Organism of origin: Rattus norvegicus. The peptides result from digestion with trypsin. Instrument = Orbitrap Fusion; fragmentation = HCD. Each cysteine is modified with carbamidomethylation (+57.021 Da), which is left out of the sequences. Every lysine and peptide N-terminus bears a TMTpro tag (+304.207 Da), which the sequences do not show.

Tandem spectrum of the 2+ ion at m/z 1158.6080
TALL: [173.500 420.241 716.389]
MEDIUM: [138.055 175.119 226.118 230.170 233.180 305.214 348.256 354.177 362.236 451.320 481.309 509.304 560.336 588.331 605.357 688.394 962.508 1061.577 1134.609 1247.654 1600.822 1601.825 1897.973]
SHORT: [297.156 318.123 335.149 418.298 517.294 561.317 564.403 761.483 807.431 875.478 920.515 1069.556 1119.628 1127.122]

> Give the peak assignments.
- y(1) +R, 175.119
- y(2) +C, 335.149
- y(4) +LL, 561.317
- y(7) +SQV, 875.478
- y(8) +S, 962.508
- y(9) +V, 1061.577
- y(10) +W, 1247.654
- y(13) +PQQ, 1600.822
- b(1) +D, 420.241
- b(2) +P, 517.294
- b(3) +A, 588.331
- b(4) +Q, 716.389
- b(7) +PQQ, 1069.556
- y(2)-NH3, 318.123
- a(3), 560.336
- a(4), 688.394
- int QP, 226.118
- int PAQ, 297.156
- int QPQ, 354.177
- whole tag, 305.214

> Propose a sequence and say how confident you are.
DPAQPQQWVSSQVLLCR
Chance of being right: 99%

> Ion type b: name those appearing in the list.
b1, b2, b3, b4 and b7.